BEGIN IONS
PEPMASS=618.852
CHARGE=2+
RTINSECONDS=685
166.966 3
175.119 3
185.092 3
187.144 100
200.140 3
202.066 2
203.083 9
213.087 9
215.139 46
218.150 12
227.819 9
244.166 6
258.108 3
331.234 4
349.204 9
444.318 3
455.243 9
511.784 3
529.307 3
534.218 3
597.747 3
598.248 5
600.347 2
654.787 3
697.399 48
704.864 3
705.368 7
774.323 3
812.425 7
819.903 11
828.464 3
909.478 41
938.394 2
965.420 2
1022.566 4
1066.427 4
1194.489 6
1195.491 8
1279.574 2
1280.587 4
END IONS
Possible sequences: {"TLLPDPASLGPR": "99%"}
Molecular formula: C55H93N15O17 | Cleavages seen: 7 of 11 | Observed mass: 1235.689 Da | Residues whose order the peaks leave open: T1-L2, S8-P11
What each peak is: 187.144 -> a(2); 697.399 -> y(7); 215.139 -> b(2); 909.478 -> y(9); 213.087 -> internal-PD; 349.204 -> y(7)²⁺; 455.243 -> y(9)²⁺; 812.425 -> y(8); 1022.566 -> y(10); 529.307 -> y(5); 175.119 -> y(1); 185.092 -> internal-PD-CO; 511.784 -> y(10)²⁺; 600.347 -> y(6)

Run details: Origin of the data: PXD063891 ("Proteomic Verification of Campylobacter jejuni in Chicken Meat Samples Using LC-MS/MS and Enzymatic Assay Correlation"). The origin of the sample is Campylobacter jejuni. Bacterial colonies isolated from retail chicken meat, screened with a chromogenic hippuricase assay for Campylobacter jejuni, were analysed by shotgun proteomics to verify species identity. Isolates with both positive and negative enzymatic results were included. Sample conditions: material: bacterial colonies isolated from retail chicken meat; medium: selective agar, microaerobic, 37 °C; extract: whole-cell lysate, in-gel trypsin digest. Digest: trypsin. The spectra were recorded on Orbitrap Exploris 240.